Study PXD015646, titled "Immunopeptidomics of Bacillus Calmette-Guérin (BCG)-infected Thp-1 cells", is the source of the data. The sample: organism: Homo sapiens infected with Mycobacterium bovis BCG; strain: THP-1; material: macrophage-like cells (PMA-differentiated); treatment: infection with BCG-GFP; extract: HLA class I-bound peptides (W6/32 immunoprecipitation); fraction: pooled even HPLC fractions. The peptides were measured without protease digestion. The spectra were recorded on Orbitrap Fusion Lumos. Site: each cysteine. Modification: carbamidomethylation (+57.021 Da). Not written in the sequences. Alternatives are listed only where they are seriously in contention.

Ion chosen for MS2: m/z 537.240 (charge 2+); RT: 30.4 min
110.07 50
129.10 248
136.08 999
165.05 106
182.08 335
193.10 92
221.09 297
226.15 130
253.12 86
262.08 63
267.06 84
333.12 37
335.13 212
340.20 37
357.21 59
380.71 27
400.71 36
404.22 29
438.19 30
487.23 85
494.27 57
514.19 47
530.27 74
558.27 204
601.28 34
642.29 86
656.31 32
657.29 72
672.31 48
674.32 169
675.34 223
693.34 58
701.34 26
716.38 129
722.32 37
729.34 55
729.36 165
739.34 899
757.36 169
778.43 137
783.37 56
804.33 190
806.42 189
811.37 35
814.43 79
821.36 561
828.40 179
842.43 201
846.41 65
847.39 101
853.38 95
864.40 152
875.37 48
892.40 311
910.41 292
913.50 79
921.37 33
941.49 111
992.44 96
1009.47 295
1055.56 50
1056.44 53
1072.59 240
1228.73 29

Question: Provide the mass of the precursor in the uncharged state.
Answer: It comes to 1072.465 Da, via (m/z − 1.00728) × 2.

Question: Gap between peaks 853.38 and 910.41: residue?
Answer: Subtraction gives 57.03, which matches the residue mass of glycine (G) (57.02).

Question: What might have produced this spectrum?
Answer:
1. YGNPKNM[Oxidation]AY (99%)

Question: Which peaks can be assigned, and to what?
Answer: 182.08 [y1], 253.12 [y2], 514.19 [y4], 642.29 [y5], 739.34 [y6], 853.38 [y7], 910.41 [y8], 221.09 [b2], 335.13 [b3], 674.32 [b6], 821.36 [b7], 892.40 [b8], 675.34 [y6-CH4SO], 722.32 [y6-NH3], 846.41 [y8-CH4SO], 656.31 [b6-H2O], 657.29 [b6-NH3], 757.36 [b7-CH4SO], 804.33 [b7-NH3], 828.40 [b8-CH4SO], 875.37 [b8-NH3], 438.19 [b8-NH3 2+], 193.10 [a2], 864.40 [a8], 226.15 [internal PK], 262.08 [internal NM[Oxidation]], 333.12 [internal NM[Oxidation]A], 340.20 [internal NPK], 487.23 [internal PKNM[Oxidation]], 558.27 [internal PKNM[Oxidation]A], 136.08 [imm(Y)]

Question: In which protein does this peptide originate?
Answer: Protein FAM168A (FAM168A, Q92567, Homo sapiens), residues 14 to 22.